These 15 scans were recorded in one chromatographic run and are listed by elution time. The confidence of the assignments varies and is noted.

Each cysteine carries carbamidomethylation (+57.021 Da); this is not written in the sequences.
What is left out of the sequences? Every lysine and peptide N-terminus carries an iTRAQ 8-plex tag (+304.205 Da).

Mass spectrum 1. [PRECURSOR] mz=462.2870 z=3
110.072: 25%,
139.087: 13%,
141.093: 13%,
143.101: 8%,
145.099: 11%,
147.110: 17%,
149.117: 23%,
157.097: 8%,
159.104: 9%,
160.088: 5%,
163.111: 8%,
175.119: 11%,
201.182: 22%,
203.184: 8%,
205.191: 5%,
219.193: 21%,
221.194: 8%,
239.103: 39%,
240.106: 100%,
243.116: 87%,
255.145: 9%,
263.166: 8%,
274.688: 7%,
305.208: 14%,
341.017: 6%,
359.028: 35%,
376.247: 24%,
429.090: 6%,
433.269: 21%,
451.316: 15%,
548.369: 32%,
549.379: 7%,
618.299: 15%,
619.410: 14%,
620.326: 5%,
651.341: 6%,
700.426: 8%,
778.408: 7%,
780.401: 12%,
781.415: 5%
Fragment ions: 451.316 y1; 548.369 y2; 274.688 y2++; 433.269 b1; 700.426 b4; 110.072 imm H
Sequences that fit:
#1 QPVAHPK, 0.65

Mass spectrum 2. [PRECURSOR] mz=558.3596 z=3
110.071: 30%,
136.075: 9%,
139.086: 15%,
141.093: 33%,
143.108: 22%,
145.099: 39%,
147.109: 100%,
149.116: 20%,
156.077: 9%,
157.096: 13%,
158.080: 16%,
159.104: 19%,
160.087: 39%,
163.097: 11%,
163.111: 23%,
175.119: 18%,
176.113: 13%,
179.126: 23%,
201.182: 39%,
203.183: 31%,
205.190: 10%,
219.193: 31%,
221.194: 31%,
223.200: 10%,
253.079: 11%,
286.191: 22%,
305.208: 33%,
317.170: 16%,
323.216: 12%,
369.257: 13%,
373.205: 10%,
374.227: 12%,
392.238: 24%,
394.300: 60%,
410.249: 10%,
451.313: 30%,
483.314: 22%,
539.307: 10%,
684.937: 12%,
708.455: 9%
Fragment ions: 451.313 y1; 708.455 y4; 369.257 b1++; 483.314 b3++
Sequences that fit:
#1 KLDASVK, 0.25

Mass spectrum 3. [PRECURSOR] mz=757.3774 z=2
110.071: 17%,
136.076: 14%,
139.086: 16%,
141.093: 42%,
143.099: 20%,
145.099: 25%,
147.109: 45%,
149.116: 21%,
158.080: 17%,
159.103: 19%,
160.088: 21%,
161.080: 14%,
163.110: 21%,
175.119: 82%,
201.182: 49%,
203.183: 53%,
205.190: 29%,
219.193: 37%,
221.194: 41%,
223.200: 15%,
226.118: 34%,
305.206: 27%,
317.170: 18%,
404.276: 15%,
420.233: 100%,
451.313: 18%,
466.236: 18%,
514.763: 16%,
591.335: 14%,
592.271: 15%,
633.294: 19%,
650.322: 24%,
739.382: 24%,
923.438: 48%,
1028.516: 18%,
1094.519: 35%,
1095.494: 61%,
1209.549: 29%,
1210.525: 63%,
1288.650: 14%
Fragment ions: no ion series assigned
Sequences that fit: not identified

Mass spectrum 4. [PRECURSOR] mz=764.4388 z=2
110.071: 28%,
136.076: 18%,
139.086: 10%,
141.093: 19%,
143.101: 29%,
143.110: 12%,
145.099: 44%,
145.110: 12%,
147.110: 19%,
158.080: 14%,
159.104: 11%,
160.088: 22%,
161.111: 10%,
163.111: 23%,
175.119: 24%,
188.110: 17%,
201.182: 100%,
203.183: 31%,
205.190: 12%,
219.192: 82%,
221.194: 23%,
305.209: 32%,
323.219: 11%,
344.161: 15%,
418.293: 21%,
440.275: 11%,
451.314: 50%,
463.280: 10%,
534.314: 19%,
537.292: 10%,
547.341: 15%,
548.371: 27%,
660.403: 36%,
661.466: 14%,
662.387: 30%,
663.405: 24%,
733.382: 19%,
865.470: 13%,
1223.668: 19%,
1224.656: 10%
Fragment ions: 451.314 y1; 418.293 b1; 547.341 b2
Sequences that fit:
#1 LEQECIK, 0.35

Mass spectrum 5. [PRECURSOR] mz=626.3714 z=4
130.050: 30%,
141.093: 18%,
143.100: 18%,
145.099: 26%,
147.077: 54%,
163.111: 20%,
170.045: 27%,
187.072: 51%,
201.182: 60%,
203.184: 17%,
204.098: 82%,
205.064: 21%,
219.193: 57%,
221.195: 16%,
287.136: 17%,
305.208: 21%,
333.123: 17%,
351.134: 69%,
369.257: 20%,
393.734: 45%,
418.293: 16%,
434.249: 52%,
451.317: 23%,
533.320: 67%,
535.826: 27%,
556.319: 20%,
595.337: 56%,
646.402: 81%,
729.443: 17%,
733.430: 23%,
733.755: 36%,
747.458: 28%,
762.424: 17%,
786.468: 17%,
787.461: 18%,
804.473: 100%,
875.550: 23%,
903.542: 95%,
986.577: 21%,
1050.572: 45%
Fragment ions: 451.317 y1; 369.257 b1++; 535.826 b4++
Sequences that fit:
#1 KAFDAFDTDKK, 0.40

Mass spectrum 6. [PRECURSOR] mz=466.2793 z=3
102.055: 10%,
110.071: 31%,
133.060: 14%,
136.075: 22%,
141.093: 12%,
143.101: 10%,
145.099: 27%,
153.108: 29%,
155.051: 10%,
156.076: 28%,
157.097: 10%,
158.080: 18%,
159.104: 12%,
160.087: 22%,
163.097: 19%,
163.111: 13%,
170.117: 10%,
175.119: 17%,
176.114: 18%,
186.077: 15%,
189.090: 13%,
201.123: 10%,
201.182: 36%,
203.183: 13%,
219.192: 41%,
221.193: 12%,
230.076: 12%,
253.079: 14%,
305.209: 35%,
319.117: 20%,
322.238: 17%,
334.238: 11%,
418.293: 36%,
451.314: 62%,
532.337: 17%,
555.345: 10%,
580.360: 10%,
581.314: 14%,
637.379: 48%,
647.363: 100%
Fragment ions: 451.314 y1; 580.360 y2; 637.379 y3; 418.293 b1; 532.337 b2; 647.363 b3; 102.055 imm E; 305.209 cleaved tag
Sequences that fit:
#1 LNDIGEK, 0.90
Error: -1.6 ppm | Bonds covered: 6 of 6

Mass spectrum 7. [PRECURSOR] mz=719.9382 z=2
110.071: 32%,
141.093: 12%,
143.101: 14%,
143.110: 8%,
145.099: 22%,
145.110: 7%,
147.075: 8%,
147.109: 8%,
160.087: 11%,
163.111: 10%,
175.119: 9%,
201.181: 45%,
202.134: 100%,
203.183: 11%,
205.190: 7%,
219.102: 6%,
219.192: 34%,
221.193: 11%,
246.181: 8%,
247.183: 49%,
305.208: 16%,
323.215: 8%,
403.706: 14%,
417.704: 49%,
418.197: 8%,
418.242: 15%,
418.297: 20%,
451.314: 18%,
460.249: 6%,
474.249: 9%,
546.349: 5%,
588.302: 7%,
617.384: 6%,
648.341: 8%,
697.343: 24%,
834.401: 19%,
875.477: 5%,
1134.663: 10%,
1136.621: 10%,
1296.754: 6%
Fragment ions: 451.314 y1; 418.297 b1; 546.349 b2; 617.384 b3; 875.477 b5; 305.208 cleaved tag
Sequences that fit:
#1 LQAEELK, 0.60

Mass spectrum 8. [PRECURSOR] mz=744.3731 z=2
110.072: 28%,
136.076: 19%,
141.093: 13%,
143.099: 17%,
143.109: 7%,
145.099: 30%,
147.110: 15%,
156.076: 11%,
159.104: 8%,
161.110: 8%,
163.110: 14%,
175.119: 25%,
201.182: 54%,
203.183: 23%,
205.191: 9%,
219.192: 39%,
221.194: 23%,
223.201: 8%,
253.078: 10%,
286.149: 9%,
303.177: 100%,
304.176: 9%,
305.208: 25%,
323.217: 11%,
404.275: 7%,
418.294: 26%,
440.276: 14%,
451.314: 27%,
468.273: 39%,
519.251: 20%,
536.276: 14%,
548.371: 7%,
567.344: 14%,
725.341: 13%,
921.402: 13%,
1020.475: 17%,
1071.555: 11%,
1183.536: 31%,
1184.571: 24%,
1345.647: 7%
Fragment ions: 175.119 y1; 303.177 y2; 519.251 y4; 921.402 y7; 1020.475 y8; 468.273 b1; 567.344 b2; 286.149 y2-NH3; 440.276 a1; 136.076 imm Y
Sequences that fit:
#1 YVWTDTDQR, 0.80

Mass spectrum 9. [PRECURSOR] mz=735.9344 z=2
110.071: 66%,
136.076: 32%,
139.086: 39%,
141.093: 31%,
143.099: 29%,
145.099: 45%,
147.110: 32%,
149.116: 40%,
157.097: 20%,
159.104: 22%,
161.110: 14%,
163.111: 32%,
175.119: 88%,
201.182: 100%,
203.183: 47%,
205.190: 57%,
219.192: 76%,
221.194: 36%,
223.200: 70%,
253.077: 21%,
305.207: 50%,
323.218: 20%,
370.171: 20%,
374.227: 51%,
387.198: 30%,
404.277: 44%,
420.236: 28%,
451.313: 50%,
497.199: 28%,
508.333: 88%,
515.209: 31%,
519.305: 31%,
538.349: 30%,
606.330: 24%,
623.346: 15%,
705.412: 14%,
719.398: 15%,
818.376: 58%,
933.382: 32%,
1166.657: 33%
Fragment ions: 451.313 y1; 538.349 y2; 404.277 b1; 519.305 b2; 606.330 b3; 705.412 b4
Sequences that fit:
#1 VDSVLDSK, 0.80

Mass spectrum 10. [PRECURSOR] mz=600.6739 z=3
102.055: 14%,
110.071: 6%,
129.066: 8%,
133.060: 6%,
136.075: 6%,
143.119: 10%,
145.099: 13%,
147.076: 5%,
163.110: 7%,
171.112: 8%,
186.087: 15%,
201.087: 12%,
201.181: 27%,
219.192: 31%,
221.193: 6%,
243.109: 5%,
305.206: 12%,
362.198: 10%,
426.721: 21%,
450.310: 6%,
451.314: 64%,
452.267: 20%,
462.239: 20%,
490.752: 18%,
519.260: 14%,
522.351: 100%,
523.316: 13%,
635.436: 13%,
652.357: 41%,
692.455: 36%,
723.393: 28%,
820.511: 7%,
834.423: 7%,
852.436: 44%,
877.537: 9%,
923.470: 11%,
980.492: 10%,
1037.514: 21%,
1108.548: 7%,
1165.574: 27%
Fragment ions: no ion series assigned
Sequences that fit: no confident match

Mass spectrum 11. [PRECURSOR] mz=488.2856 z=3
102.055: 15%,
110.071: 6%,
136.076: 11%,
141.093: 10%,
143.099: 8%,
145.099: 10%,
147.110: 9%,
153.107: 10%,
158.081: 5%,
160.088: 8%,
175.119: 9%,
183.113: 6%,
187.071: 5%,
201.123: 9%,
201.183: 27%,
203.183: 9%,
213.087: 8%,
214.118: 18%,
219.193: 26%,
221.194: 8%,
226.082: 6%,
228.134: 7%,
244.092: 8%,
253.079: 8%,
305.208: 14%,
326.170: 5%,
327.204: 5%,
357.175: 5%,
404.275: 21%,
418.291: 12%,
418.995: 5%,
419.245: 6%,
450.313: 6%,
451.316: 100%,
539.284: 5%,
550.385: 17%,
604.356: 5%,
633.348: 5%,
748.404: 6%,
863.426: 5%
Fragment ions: 451.316 y1; 550.385 y2; 404.275 b1; 102.055 imm E; 110.071 imm H
Sequences that fit:
#1 VHENEVK, 0.40

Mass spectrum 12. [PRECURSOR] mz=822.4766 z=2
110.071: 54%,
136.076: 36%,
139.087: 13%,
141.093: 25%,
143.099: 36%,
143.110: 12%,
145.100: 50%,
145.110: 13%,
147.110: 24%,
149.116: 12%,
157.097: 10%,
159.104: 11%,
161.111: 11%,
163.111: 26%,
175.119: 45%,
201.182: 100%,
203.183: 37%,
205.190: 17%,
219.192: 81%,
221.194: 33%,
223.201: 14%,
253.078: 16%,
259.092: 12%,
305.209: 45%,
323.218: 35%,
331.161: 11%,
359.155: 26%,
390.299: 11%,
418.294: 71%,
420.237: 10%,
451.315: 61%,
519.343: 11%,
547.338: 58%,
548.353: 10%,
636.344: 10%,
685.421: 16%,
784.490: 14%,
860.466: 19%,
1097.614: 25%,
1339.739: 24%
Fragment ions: 451.315 y1; 685.421 y3; 784.490 y4; 1097.614 y7; 418.294 b1; 547.338 b2; 860.466 b5; 390.299 a1; 519.343 a2
Sequences that fit:
#1 IEPTDVSFK, 0.80

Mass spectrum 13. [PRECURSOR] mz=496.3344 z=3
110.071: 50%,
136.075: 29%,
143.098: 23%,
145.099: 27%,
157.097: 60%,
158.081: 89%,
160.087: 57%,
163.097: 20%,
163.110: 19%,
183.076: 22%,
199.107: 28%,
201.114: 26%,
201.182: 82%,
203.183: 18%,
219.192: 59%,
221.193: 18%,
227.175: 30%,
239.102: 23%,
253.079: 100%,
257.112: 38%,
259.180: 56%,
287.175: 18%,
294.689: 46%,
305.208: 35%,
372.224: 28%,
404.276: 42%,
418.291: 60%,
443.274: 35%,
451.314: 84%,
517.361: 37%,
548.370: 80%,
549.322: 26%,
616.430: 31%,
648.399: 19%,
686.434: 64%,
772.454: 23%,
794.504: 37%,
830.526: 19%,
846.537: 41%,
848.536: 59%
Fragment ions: 451.314 y1; 294.689 y2++; 404.276 b1; 517.361 b2; 616.430 b3; 110.071 imm H; 305.208 cleaved tag
Sequences that fit:
#1 VIVIGLHK, 0.70

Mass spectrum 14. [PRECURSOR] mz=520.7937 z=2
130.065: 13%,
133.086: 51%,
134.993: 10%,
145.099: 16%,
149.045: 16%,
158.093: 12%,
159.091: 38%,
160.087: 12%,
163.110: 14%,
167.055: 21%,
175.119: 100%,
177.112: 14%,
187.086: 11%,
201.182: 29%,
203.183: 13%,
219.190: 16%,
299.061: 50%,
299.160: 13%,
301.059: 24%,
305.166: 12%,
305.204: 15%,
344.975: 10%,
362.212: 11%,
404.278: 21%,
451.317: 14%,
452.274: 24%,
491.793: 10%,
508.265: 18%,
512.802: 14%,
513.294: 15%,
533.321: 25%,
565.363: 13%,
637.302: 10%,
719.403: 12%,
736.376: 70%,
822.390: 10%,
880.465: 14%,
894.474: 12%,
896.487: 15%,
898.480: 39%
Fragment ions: no ion series assigned
Sequences that fit: no reliable match

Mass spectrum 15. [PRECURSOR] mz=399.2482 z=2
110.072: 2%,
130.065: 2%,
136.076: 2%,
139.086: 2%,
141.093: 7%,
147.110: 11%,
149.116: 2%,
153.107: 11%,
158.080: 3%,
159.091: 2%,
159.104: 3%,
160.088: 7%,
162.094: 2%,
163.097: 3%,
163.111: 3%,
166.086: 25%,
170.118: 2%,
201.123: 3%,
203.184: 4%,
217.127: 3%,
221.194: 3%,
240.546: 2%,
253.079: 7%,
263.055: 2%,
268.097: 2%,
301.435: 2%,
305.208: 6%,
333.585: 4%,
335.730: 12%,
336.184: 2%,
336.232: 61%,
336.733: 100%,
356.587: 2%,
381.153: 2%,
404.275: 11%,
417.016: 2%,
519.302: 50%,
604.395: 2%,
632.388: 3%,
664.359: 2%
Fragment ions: no ion series assigned
Sequences that fit: not identified

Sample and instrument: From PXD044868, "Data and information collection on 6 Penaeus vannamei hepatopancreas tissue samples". The sample was sourced from Penaeus vannamei. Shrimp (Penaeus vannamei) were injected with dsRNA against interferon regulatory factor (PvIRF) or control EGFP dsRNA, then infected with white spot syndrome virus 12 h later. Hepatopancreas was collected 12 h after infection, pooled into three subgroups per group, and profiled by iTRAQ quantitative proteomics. Proteolysis was carried out with trypsin. Mass spectrometer used: Q Exactive HF.